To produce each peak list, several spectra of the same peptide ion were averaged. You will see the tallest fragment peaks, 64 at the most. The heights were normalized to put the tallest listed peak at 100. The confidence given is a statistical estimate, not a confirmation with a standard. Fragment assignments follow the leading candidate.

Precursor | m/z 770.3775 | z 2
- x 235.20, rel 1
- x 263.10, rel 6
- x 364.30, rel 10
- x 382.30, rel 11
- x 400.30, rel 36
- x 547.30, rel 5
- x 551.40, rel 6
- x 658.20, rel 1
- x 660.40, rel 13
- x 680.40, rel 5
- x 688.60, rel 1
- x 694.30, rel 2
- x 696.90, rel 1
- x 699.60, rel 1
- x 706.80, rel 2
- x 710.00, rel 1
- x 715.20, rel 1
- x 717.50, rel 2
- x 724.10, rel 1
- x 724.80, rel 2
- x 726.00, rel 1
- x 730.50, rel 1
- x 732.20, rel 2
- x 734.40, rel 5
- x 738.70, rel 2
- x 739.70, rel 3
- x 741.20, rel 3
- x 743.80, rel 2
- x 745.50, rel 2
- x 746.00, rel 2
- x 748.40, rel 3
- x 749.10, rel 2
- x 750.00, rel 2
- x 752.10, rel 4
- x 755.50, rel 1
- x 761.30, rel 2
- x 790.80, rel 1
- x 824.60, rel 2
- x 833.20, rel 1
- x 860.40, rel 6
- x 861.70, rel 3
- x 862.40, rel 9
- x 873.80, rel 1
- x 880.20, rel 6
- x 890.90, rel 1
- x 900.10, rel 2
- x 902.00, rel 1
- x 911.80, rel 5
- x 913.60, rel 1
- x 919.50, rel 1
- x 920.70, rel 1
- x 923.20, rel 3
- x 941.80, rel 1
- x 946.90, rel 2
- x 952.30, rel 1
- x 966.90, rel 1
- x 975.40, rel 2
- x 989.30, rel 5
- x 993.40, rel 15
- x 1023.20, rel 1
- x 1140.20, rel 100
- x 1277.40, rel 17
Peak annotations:
263.10: y2
400.30: y3
547.30: y4
660.40: y5
860.40: y7
989.30: y8
551.40: b5
680.40: b6
880.20: b8
993.40: b9
1140.20: b10
1277.40: b11
382.30: y3-H2O
862.40: b8-H2O
Best match: E[Glu->pyro-Glu]DPNLESILFHPF
Confidence: high
Next best: none in contention
Modified residues: cyclisation to pyroglutamate on E1; Formula: C73H102N16O21; Organism: Schizosaccharomyces pombe; Order taken from the database: E1-L5, S7-I8, P12-F13

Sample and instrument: The origin of the sample is Schizosaccharomyces pombe. Precursor fragmentation: CID. Fragments were measured at unit resolution, so match them within 0.5 m/z.